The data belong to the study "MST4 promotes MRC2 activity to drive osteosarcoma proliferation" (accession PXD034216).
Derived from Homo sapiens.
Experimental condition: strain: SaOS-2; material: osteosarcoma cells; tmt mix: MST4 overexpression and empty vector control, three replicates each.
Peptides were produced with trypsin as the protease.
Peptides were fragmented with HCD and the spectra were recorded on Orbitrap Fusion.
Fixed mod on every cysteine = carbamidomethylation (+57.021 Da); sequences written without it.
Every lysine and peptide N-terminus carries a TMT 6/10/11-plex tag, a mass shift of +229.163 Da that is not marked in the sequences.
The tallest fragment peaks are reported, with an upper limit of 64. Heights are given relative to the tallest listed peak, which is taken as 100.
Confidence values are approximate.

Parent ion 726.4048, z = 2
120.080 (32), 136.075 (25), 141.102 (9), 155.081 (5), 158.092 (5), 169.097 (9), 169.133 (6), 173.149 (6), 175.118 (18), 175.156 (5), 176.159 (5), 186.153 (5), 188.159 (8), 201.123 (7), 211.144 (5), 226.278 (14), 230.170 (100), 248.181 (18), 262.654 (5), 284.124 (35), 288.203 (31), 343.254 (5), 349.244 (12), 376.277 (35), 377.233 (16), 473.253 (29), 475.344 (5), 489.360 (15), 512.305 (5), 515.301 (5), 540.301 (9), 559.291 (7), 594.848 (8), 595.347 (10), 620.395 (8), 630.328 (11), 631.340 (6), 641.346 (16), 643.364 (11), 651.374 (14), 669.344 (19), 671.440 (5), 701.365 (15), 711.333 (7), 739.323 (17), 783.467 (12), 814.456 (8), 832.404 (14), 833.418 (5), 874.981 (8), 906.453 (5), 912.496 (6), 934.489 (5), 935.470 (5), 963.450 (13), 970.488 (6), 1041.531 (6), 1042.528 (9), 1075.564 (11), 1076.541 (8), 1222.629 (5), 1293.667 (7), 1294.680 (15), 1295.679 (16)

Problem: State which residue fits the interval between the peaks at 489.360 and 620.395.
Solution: The residue mass of methionine (M) is 131.040, which matches the gap of 131.035.

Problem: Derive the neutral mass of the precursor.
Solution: Take the m/z, subtract 1.00728, multiply what remains by 2, and you get 1450.795 Da.

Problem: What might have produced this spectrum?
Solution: FYEYMLK [99%]

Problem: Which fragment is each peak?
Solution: y1+ (376.277) | y2+ (489.360) | y3+ (620.395) | y4+ (783.467) | y5+ (912.496) | y6+ (1075.564) | b1+ (377.233) | b2+ (540.301) | b3+ (669.344) | b4+ (832.404) | b5+ (963.450) | b6+ (1076.541) | a1+ (349.244) | a2+ (512.305) | a3+ (641.346) | immonium F (120.080) | immonium Y (136.075) | cleaved tag (230.170)